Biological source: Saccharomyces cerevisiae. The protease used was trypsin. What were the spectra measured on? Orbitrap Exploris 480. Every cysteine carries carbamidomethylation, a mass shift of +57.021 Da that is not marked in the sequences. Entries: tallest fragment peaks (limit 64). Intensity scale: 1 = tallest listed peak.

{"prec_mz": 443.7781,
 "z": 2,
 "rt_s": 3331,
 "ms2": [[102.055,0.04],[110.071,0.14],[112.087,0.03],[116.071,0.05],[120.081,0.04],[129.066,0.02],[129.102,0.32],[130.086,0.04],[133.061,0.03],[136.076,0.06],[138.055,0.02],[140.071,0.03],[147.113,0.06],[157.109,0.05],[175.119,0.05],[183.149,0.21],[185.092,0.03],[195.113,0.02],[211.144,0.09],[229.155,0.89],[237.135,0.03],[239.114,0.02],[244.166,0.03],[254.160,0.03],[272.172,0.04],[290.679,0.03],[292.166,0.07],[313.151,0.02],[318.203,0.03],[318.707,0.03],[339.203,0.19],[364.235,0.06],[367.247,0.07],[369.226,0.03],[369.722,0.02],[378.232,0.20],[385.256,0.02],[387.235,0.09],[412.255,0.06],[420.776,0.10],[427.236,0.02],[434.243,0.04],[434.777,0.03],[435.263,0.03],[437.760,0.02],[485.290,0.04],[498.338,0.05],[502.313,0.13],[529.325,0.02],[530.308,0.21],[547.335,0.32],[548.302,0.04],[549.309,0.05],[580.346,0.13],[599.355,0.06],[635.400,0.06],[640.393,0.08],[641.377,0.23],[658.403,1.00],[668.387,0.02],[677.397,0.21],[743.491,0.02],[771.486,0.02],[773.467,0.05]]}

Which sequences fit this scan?
1) RPIYKPL [95%]

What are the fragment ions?
112.09 imm R-NH3 | 136.08 imm Y | 211.14 y2-H2O | 229.16 y2 | 237.14 b2-NH3 | 254.16 b2 | 292.17 int. YK | 367.25 b3 | 369.23 b6-H2O^2 | 369.72 b6-NH3^2 | 378.23 b6^2 | 434.78 precursor-H2O^2 | 435.26 precursor-NH3^2 | 502.31 a4 | 530.31 b4 | 599.36 int. PIYKP | 640.39 b5-H2O | 641.38 b5-NH3 | 658.40 b5

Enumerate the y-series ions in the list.
y2.

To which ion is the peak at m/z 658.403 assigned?
m/z 658.403 = b5; the first 5 residues (RPIYK), charge 1+.

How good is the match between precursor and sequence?
Calculation gives m/z 443.7791, hence an error of -2.2 ppm.